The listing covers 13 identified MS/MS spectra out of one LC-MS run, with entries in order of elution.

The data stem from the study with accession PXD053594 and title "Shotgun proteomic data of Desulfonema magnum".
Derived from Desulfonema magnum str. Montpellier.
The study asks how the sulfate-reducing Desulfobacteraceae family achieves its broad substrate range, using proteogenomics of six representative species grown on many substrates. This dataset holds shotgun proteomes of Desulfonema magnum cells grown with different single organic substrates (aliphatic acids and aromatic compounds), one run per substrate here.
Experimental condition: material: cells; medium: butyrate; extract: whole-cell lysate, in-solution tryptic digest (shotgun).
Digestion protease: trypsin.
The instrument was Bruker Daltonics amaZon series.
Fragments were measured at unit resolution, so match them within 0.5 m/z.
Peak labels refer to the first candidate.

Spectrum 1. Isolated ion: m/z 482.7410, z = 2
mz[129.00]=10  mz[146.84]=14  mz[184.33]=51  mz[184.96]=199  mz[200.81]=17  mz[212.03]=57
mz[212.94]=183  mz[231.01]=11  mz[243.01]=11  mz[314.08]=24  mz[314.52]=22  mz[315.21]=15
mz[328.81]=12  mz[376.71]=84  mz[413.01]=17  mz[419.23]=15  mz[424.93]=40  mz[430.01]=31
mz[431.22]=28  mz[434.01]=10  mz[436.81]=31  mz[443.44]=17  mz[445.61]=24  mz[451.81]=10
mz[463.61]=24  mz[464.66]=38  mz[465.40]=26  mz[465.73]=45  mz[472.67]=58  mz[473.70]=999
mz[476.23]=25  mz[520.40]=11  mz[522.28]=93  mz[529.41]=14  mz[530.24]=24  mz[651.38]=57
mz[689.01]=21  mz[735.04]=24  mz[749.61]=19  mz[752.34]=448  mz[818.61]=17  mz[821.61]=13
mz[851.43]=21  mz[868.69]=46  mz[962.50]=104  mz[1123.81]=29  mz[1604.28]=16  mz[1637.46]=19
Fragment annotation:
184.96 a2
212.94 b2
314.08 b3
376.71 y6++
473.70 prec-H2O++
522.28 y4
530.24 b5
651.38 y5
752.34 y6
851.43 y7
Best hit: IVTESC(+57.02)QK
Confidence in the match: confident
Error: -2.2 ppm
Bond coverage: 5 of 7
Source protein: Fumarate hydratase class I (fumA, A0A975BU05)
Position in protein: 465-472
Organism: Desulfonema magnum

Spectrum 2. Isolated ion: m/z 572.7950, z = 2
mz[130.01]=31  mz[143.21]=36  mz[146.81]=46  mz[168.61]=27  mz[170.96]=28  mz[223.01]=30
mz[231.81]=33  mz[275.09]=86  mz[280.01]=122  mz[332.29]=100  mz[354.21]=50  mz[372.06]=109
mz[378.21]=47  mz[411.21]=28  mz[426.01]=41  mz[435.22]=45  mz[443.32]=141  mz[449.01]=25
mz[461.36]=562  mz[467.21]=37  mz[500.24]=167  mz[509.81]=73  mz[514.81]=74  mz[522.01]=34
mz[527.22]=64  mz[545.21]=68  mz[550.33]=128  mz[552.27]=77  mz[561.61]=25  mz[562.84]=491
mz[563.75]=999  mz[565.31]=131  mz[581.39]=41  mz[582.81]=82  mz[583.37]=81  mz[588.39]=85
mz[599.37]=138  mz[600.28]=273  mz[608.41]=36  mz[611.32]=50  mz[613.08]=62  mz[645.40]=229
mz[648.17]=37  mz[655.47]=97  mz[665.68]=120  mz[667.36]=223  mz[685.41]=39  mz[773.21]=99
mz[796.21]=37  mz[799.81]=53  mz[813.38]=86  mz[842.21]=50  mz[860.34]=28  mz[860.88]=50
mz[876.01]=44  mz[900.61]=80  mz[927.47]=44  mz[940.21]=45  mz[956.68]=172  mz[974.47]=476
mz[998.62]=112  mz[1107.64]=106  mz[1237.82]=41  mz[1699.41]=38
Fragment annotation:
130.01 y1-NH3
143.21 a2
170.96 b2
332.29 y3
354.21 b4-H2O
372.06 b4
378.21 y7-H2O++
443.32 y4-H2O
461.36 y4
500.24 b5
563.75 prec-H2O++
645.40 y6
667.36 b7-NH3
773.21 y7
813.38 b8
860.34 y8
927.47 b9
974.47 y9
998.62 b10
Best hit: VANSQAIENAK
Confidence in the match: confident
Error: -11.3 ppm
Bond coverage: 8 of 10
Source protein: Uncharacterized protein (dnm_072640, A0A975GRN2)
Position in protein: 4-14
Organism: Desulfonema magnum

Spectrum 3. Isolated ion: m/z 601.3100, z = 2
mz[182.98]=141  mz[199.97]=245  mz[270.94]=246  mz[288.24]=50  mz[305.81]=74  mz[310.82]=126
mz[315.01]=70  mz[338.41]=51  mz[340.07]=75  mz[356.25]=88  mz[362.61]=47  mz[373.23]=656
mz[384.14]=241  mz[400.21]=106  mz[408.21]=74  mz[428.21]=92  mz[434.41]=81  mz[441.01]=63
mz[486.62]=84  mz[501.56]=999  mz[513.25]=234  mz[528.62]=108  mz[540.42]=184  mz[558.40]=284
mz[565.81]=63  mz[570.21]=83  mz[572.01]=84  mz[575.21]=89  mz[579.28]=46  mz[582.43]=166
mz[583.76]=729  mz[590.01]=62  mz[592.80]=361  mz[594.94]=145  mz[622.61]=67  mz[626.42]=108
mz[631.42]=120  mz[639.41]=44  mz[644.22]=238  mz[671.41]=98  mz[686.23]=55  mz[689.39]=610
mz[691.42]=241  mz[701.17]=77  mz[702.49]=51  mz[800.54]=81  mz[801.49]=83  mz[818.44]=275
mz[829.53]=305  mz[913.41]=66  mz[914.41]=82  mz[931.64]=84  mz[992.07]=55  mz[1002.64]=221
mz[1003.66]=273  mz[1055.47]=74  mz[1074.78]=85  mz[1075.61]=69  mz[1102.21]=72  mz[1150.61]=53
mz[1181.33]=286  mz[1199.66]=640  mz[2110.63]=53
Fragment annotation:
182.98 b2-NH3
199.97 b2
270.94 b3 or y5-H2O++
356.25 a4 or y3-NH3
373.23 y3
384.14 b4
501.56 y4
513.25 b5
528.62 b10++
540.42 y5-H2O
558.40 y5
565.81 y10++
592.80 prec-H2O++
626.42 b6-H2O
644.22 b6
671.41 y6-H2O
689.39 y6
701.17 b7
800.54 y7-H2O
801.49 y7-NH3 or a8
818.44 y7
829.53 b8
913.41 y8-H2O
914.41 y8-NH3
931.64 y8
1002.64 y9
1055.47 b10
Best hit: AQALEMGKPEK
Confidence in the match: confident
Error: -9.8 ppm
Bond coverage: 9 of 10
Source protein: Elongation factor Ts (tsf, A0A975GPF6)
Position in protein: 129-139
Organism: Desulfonema magnum

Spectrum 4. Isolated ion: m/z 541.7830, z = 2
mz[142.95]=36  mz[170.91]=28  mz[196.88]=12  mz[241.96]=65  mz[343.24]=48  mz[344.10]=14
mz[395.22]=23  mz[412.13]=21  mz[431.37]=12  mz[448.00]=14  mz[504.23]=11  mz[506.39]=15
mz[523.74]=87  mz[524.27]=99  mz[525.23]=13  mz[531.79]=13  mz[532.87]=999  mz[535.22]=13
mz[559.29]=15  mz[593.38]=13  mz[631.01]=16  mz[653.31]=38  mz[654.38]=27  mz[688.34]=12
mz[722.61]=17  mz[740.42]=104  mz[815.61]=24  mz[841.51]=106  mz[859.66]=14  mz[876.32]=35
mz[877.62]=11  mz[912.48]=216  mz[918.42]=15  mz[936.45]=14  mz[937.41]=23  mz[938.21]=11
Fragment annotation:
343.24 b4
395.22 y3
524.27 y4
525.23 y4 M+1
532.87 prec-H2O++
559.29 b6
653.31 y5
688.34 b7
740.42 y6
841.51 y7
912.48 y8
936.45 b9
Best hit: GLATSEETFK
Confidence in the match: confident
Error: +20.6 ppm
Bond coverage: 7 of 9
Source protein: 3-hydroxybutyryl-CoA dehydrogenase (hbd2, A0A975BPP4)
Position in protein: 156-165
Organism: Desulfonema magnum

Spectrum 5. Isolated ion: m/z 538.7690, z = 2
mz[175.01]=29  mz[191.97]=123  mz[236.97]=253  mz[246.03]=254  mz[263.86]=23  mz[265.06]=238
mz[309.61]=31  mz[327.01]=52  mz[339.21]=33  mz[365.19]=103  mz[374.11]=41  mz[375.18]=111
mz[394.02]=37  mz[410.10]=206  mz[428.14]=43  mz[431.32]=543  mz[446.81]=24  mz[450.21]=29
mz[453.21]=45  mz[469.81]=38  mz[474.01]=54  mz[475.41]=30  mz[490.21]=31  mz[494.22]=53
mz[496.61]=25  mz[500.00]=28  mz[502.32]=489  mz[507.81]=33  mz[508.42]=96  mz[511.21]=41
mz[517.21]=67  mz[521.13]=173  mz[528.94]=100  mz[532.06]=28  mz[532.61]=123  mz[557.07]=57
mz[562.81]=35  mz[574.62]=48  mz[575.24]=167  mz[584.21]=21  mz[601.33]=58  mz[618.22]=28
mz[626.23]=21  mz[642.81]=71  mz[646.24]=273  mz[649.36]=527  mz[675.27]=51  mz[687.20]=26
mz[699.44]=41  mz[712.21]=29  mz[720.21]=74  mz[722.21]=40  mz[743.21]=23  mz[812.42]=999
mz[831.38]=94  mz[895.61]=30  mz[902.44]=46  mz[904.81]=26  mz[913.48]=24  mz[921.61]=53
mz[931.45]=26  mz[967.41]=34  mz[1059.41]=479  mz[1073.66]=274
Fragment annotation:
175.01 y1
246.03 y2
265.06 b2
374.11 y3
410.10 b3-H2O
428.14 b3
431.32 y4
502.32 y5
575.24 b4
646.24 b5
649.36 y6
812.42 y7
831.38 b7
902.44 b8
913.48 y8
Best hit: YTYFAGQAR
Confidence in the match: confident
Error: +13.7 ppm
Bond coverage: 8 of 8
Source protein: Rubrerythrin (rbr1, A0A975BV78)
Position in protein: 27-35
Organism: Desulfonema magnum

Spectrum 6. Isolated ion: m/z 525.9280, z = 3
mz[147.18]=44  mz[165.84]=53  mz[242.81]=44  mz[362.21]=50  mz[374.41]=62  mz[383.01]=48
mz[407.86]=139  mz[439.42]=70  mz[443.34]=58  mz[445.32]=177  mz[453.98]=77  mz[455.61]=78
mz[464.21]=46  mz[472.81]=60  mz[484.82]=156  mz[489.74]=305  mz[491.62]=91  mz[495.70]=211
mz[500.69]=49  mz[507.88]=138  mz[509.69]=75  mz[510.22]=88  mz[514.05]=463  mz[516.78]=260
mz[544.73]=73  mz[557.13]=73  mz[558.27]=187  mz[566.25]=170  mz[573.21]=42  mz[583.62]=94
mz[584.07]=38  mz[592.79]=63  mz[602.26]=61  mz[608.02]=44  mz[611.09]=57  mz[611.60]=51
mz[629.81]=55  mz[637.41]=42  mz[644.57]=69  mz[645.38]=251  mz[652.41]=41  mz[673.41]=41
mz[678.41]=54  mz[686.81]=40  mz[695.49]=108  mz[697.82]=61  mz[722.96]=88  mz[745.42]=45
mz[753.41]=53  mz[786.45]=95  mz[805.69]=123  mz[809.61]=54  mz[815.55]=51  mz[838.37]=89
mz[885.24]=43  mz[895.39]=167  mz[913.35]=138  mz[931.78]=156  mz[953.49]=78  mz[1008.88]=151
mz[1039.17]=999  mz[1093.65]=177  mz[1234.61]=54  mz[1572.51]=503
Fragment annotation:
147.18 y1
374.41 y4
439.42 b4
445.32 y5
453.98 y9++
509.69 b10++
558.27 y6
566.25 b11++
583.62 b6
645.38 y7
652.41 b7-H2O
686.81 b14++
722.96 y15++
753.41 b8-H2O
805.69 y8
913.35 b9-H2O
Best hit: MGLHGSSTC(+57.02)SLALGGK
Confidence in the match: confident
Error: +4.9 ppm
Bond coverage: 11 of 15
Source protein: Acyl-CoA dehydrogenase (acdA2, A0A975BLY8)
Position in protein: 257-272
Organism: Desulfonema magnum

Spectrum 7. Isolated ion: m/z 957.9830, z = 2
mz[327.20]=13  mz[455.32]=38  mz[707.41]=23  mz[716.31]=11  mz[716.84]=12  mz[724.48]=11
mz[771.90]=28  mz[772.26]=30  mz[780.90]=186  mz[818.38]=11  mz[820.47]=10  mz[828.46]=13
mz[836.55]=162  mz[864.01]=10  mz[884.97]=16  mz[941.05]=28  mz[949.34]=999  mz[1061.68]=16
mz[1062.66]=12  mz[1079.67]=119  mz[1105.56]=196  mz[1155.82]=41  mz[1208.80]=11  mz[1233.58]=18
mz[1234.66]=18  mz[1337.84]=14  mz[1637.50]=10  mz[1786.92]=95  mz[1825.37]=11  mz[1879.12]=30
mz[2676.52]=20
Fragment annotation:
707.41 y6
836.55 y7
949.34 prec-H2O++
1061.68 b10-H2O
1079.67 b10
1105.56 y10
Best hit: EILPTQKPGDEEGC(+57.02)TLK
Confidence in the match: probable
Error: +5.7 ppm
Bond coverage: 3 of 16
Source protein: Acyl-CoA dehydrogenase (acdA2, A0A975BLY8)
Position in protein: 52-68
Organism: Desulfonema magnum

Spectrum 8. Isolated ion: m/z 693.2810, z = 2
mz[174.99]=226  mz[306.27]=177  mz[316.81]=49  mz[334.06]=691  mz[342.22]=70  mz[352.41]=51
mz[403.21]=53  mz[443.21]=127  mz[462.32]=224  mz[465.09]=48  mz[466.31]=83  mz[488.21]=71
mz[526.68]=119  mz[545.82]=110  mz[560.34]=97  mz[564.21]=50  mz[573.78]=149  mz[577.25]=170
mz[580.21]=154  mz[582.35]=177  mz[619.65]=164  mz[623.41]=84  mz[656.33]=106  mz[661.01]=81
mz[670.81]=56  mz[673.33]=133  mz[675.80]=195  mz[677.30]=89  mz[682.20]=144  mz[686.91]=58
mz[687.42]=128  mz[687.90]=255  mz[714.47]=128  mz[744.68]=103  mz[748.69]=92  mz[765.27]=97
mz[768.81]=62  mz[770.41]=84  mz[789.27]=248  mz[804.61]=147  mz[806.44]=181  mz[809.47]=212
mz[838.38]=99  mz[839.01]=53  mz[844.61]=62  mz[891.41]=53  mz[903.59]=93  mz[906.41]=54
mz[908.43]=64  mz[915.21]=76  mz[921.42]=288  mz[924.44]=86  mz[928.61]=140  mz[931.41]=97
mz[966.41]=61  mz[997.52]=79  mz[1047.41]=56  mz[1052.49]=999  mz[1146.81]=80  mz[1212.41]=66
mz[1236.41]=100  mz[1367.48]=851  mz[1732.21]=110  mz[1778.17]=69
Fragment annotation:
174.99 y1
306.27 a2
334.06 b2
462.32 y4
465.09 b3
526.68 y9++
560.34 y5-NH3
577.25 y5
580.21 b4
619.65 y10++
673.33 y6-H2O
677.30 b5-H2O
789.27 y7-NH3
806.44 y7
809.47 b6
906.41 b7-H2O
921.42 y8
924.44 b7
1052.49 y9
Best hit: FWMDDNDGTER
Confidence in the match: confident
Error: +8.7 ppm
Bond coverage: 7 of 10
Source protein: Cadherin domain-containing protein, DUF4347 (dnm_038860, A0A975BLU0)
Position in protein: 4653-4663
Organism: Desulfonema magnum

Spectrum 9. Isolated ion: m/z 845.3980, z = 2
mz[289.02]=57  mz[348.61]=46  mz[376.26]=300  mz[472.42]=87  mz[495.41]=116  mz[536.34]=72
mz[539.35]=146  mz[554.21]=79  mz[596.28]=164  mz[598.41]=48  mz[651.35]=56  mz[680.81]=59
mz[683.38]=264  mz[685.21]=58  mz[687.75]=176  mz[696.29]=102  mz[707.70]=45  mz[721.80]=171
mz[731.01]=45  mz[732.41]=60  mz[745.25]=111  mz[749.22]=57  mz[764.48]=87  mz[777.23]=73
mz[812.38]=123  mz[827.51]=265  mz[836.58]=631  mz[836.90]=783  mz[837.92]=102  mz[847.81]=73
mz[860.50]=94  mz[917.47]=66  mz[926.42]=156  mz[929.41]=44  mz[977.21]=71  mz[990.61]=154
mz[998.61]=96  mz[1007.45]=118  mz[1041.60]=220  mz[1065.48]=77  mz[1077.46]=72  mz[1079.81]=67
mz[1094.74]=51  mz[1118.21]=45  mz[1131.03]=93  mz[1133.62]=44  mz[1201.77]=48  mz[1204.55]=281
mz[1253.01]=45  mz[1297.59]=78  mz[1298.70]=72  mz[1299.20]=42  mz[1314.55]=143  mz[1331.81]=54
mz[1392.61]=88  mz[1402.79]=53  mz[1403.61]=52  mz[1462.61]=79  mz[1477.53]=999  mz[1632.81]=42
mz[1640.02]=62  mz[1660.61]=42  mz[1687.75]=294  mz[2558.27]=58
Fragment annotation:
376.26 y3
539.35 y4
596.28 y5
683.38 y6
696.29 y11++
764.48 b6
812.38 y7
836.58 prec-H2O++
860.50 b7-H2O
926.42 y8
1007.45 b8
1041.60 y9
1077.46 b9-NH3
1133.62 b10-H2O
1204.55 y10
1297.59 b11-NH3
1298.70 b11-NH3 M+1
1314.55 b11
1477.53 y12
Best hit: VLSWYDNESGYSNR
Confidence in the match: confident
Error: +22.7 ppm
Bond coverage: 10 of 13
Source protein: Glyceraldehyde-3-phosphate dehydrogenase (gap, A0A975GN32)
Position in protein: 309-322
Organism: Desulfonema magnum

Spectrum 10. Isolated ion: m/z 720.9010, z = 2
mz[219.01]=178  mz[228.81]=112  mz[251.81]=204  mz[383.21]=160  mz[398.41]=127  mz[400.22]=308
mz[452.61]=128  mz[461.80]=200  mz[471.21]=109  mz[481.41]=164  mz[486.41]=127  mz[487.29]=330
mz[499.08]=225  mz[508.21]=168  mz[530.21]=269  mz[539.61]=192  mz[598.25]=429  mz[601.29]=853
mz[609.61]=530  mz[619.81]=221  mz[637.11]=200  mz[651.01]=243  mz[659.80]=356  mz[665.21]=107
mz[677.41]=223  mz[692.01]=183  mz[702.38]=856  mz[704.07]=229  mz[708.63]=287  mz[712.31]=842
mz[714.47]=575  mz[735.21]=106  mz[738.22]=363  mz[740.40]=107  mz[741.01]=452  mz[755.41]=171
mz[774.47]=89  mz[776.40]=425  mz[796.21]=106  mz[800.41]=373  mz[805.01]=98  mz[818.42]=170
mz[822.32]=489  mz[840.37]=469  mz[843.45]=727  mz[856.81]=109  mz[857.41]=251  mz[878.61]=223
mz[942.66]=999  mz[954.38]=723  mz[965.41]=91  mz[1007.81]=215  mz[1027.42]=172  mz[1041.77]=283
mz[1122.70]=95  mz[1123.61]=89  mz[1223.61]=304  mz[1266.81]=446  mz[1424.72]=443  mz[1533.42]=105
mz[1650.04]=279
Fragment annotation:
383.21 b4-NH3
400.22 b4
471.21 a5
481.41 b5-H2O
487.29 y5
499.08 b5
598.25 b6
601.29 y6
712.31 prec-H2O++
714.47 y7
840.37 b8
843.45 y8
942.66 y9
954.38 b9
1041.77 y10
1122.70 b11
1223.61 b12
Best hit: GNDIVVEINPATAK
Confidence in the match: confident
Error: +17.6 ppm
Bond coverage: 8 of 13
Source protein: Menaquinone reductase, molybdopterin-binding-like subunit (qrcB, A0A975BF18)
Position in protein: 645-658
Organism: Desulfonema magnum

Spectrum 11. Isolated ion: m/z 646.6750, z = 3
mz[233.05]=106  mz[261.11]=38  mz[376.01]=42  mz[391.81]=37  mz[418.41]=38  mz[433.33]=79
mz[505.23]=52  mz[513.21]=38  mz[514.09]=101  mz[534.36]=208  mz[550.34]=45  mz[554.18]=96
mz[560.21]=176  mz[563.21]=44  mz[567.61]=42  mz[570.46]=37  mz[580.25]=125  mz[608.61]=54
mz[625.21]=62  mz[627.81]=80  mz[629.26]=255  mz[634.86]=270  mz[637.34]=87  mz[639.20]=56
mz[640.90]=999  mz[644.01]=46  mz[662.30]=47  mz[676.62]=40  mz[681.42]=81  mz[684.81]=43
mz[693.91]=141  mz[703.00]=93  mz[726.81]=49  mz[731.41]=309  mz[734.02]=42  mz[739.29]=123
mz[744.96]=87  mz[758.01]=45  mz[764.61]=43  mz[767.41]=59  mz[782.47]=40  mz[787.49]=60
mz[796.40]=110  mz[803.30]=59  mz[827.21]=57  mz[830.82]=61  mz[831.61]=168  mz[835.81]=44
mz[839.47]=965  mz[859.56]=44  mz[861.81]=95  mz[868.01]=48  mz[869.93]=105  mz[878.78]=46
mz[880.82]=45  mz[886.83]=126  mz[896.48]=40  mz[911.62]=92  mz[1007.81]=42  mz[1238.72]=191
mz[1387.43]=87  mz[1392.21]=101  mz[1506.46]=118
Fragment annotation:
233.05 a2
261.11 b2
391.81 y8++
433.33 y5
505.23 b9-H2O++
514.09 b9++
534.36 y6
560.21 y16+++
629.26 b11++
640.90 prec-H2O+++
681.42 y7
693.91 b12-H2O++
703.00 b12++
731.41 y14++
782.47 y8
839.47 y16++
868.01 b16++
911.62 y9
Best hit: FLSQPFHVAETFTGTAGK
Confidence in the match: confident
Error: +18.0 ppm
Bond coverage: 8 of 17
Source protein: ATP synthase subunit beta (atpD, A0A975BXK7)
Position in protein: 408-425
Organism: Desulfonema magnum

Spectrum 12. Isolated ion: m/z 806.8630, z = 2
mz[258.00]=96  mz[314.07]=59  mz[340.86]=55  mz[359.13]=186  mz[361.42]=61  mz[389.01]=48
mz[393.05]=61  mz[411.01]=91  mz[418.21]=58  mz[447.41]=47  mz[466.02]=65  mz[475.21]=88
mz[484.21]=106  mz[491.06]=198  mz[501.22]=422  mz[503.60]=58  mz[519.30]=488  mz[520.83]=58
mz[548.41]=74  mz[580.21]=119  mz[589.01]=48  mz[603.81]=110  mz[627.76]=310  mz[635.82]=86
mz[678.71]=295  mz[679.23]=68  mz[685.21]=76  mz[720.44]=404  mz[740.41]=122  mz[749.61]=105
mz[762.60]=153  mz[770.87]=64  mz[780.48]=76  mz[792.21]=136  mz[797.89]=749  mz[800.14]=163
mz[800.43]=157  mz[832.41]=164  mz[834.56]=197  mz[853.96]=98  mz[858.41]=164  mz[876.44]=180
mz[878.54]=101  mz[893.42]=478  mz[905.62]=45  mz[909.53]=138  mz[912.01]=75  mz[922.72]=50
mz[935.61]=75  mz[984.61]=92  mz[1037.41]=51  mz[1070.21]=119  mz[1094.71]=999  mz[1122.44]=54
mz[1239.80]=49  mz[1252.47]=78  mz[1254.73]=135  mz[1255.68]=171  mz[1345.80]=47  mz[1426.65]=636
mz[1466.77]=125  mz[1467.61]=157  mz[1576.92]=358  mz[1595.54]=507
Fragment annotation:
258.00 b3
359.13 b4
361.42 y3
501.22 b5-H2O
519.30 b5
627.76 y10++
678.71 y11++
720.44 y6
740.41 y13-H2O++
749.61 y13++
797.89 prec-H2O++
834.56 y7
876.44 b8-NH3
893.42 b8
1094.71 y9
1252.47 b11
1254.73 y10
1426.65 y12
1466.77 b13
Best hit: DAATC(+57.02)PYNPFDLTK
Confidence in the match: confident
Error: -7.7 ppm
Bond coverage: 9 of 13
Source protein: Catalase (katA, A0A975BKI2)
Position in protein: 268-281
Organism: Desulfonema magnum

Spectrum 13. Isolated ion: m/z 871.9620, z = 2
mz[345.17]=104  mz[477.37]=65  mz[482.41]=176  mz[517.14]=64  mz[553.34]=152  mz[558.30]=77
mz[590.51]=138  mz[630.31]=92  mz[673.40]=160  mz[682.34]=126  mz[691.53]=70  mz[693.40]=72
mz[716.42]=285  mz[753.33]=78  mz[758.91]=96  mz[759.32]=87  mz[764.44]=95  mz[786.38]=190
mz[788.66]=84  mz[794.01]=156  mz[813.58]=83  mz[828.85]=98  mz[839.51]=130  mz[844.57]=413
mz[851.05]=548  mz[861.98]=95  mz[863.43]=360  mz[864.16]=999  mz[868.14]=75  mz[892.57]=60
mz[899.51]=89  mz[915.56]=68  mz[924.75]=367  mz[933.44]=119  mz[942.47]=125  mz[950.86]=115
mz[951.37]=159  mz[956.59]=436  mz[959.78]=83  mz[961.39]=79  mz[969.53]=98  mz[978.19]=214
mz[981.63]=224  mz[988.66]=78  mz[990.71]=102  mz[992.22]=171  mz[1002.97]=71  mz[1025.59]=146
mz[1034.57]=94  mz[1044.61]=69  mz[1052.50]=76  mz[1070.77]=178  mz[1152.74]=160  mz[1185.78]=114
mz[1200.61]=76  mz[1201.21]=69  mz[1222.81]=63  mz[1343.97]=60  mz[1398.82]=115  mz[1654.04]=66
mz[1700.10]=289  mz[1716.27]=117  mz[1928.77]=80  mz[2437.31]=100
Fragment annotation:
477.37 b4
482.41 y4
553.34 y5
590.51 b5
673.40 b6-H2O
682.34 y6
691.53 b6
753.33 y7
758.91 y14++
863.43 prec-H2O++
981.63 y9
990.71 b9
1034.57 y10-H2O
1044.61 b10-NH3
1052.50 y10
Best hit: ILHILTADIAEAFGMK
Confidence in the match: probable
Error: -19.6 ppm
Bond coverage: 9 of 15
Source protein: GAF domain-containing protein (dnm_047760, A0A975BN32)
Position in protein: 191-206
Organism: Desulfonema magnum